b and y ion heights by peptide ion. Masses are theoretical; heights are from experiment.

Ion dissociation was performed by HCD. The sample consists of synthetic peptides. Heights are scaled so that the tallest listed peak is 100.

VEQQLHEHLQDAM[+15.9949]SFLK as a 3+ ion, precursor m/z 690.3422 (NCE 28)
736.354  100 (y12++)
920.954  96 (y15++)
229.118  95 (b2)
603.303  94 (y10++)
792.896  80 (y13++)
147.113  64 (y1)
985.475  60 (y16++)
856.925  58 (y14++)
955.455  48 (y8)
501.244  46 (b8++)
641.333  41 (y5)
827.397  40 (y7)
1068.539  35 (y9)
679.328  34 (b11++)
621.815  33 (b10++)
357.177  29 (b3)
557.786  18 (b9++)
712.370  16 (y6)
260.197  14 (y2)
598.320  13 (b5)
788.365  13 (b13++)
864.421  12 (b7)
667.824  11 (y11++)
534.773  9 (y9++)

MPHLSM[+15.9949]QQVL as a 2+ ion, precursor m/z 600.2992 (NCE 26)
485.218  100 (b8++)
969.428  62 (b8)
534.752  30 (b9++)
231.170  20 (y2)
841.370  20 (b7)
421.188  19 (b7++)
132.102  18 (y1)
1068.496  12 (b9)
713.311  10 (b6)
479.243  9 (b4)
566.276  6 (b5)

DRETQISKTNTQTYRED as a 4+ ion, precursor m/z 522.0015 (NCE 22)
683.299  100 (y5)
630.284  51 (b5)
671.815  46 (y11++)
582.252  39 (y4)
728.357  35 (y12++)
587.297  28 (b10++)
637.820  27 (b11++)
502.226  24 (b4)
315.646  24 (b5++)
425.549  16 (b11+++)
701.850  13 (b12++)
501.918  13 (b13+++)
743.368  12 (b6)
372.188  9 (b6++)
342.153  8 (y5++)
134.045  7 (y1)
419.188  7 (y3)
811.358  6 (y6)
456.707  6 (y7++)
468.236  5 (b12+++)
556.273  5 (b14+++)
628.299  5 (y10++)
415.704  5 (b7++)
401.178  4 (b3)
291.630  4 (y4++)
406.183  4 (y6++)
448.213  4 (y11+++)
651.320  3 (b16+++)
608.306  3 (b15+++)
530.275  3 (b9++)

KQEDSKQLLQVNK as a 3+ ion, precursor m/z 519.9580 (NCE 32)
714.451  100 (y6)
601.367  96 (y5)
261.156  76 (y2)
716.357  73 (b6)
501.230  72 (b4)
488.283  54 (y4)
529.322  51 (y9++)
360.224  47 (y3)
842.509  46 (y7)
588.262  40 (b5)
147.113  36 (y1)
479.254  34 (b8++)
651.357  29 (y11++)
706.381  29 (b12++)
715.386  25 (y12++)
422.712  25 (b7++)
535.796  19 (b9++)
586.835  12 (y10++)
599.825  12 (b10++)
257.161  11 (b2)
386.203  11 (b3)
649.359  11 (b11++)
957.500  8 (b8)
1070.584  7 (b9)
301.187  5 (y5++)
844.416  5 (b7)
358.682  5 (b6++)
485.806  5 (y8++)
421.758  4 (y7++)
1172.663  3 (y10)

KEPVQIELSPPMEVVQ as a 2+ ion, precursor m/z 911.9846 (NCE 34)
147.076  100 (y1)
246.145  47 (y2)
1024.567  45 (b9)
799.402  40 (y7)
695.409  15 (b6)
937.535  13 (b8)
824.451  13 (b7)
561.314  11 (b10++)
258.145  8 (b2)
609.840  7 (b11++)
789.416  7 (b14++)
582.325  7 (b5)
512.787  6 (b9++)
454.266  5 (b4)

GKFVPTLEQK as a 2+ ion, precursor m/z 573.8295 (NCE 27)
715.398  100 (y6)
186.124  72 (b2)
432.261  65 (b4)
961.535  38 (y8)
333.192  32 (b3)
814.467  21 (y7)
275.171  11 (y2)
147.113  5 (y1)
358.203  4 (y6++)
545.319  3 (y9++)
404.214  3 (y3)
872.488  3 (b8)
517.298  3 (y4)
618.346  3 (y5)
1000.546  2 (b9)
743.445  1 (b7)
529.313  1 (b5)
630.361  1 (b6)
407.737  1 (y7++)
436.747  1 (b8++)
481.271  1 (y8++)
500.777  1 (b9++)

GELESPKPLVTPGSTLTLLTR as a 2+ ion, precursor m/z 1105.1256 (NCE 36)
1468.873  100 (y14)
1058.620  68 (y10)
1159.668  42 (y11)
1258.737  21 (y12)
187.071  18 (b2)
300.155  17 (b3)
175.119  16 (y1)
1694.021  14 (y16)
1371.821  10 (y13)
1596.968  7 (y15)
429.198  6 (b4)
389.251  6 (y3)
961.568  6 (y9)
516.230  5 (b5)
502.335  5 (y4)
603.382  5 (y5)
1151.631  5 (b11)
276.167  4 (y2)
734.940  4 (y14++)
716.466  3 (y6)
904.546  3 (y8)
817.514  3 (y7)
529.814  3 (y10++)
613.283  3 (b6)
798.988  3 (y15++)
1781.053  3 (y17)
1050.583  2 (b10)
951.515  2 (b9)
741.378  2 (b7)
847.514  2 (y16++)
838.430  2 (b8)
580.338  2 (y11++)
1012.094  1 (y19++)
891.030  1 (y17++)
1910.096  1 (y18)
967.546  1 (b19++)

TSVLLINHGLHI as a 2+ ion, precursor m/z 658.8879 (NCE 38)
288.155  100 (b3)
189.087  98 (b2)
269.161  94 (y2)
803.452  91 (y7)
690.368  71 (y6)
916.536  59 (y8)
576.325  58 (y5)
439.266  51 (y4)
1029.620  37 (y9)
401.239  33 (b4)
132.102  16 (y1)
402.230  15 (y7++)
345.688  14 (y6++)
458.772  14 (y8++)
382.245  13 (y3)
515.314  10 (y9++)
514.324  10 (b5)
935.531  7 (b9)
1128.689  6 (y10)
1048.615  4 (b10)
878.509  3 (b8)

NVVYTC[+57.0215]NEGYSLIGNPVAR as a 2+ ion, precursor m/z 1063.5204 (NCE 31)
214.119  100 (b2)
613.342  89 (y6)
313.187  78 (b3)
1146.627  72 (y11)
442.277  58 (y4)
926.542  51 (y9)
1650.790  50 (y15)
1389.712  38 (y13)
1549.743  38 (y14)
726.426  36 (y7)
1813.854  35 (y16)
175.119  21 (y1)
1275.669  16 (y12)
1089.605  14 (y10)
556.320  13 (y5)